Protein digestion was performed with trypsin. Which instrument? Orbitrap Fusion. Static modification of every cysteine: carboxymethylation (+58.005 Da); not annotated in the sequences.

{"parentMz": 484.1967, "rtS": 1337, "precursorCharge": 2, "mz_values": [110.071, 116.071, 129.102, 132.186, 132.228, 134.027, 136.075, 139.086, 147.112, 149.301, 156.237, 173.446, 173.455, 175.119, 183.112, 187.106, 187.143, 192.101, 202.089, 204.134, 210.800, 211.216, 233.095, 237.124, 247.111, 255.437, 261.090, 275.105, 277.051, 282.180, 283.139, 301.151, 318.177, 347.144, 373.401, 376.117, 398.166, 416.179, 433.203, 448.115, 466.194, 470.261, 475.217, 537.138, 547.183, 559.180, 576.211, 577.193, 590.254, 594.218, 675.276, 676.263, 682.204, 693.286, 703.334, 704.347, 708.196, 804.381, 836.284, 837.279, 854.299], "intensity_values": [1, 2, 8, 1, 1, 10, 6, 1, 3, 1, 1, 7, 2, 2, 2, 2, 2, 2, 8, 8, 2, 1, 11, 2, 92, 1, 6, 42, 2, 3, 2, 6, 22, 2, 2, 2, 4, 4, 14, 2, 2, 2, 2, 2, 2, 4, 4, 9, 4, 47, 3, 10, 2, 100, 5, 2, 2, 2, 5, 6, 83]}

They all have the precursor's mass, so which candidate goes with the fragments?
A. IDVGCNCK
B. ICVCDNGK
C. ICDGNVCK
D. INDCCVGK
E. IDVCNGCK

Option B: ICVCDNGK.

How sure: high, 99%
Peak identities:
y1-H2O	129.102
y1	147.112
y2-NH3	187.106
y2	204.134
internal CV-CO	233.095
a2	247.111
internal CV	261.090
b2	275.105
y3-NH3	301.151
y3	318.177
y6 2+	347.144
internal VCD	376.117
y4-NH3	416.179
y4	433.203
internal CDNG	448.115
y5-H2O	576.211
y5-NH3	577.193
y5	594.218
y6-H2O	675.276
y6-NH3	676.263
y6	693.286
y7-H2O	836.284
y7-NH3	837.279
y7	854.299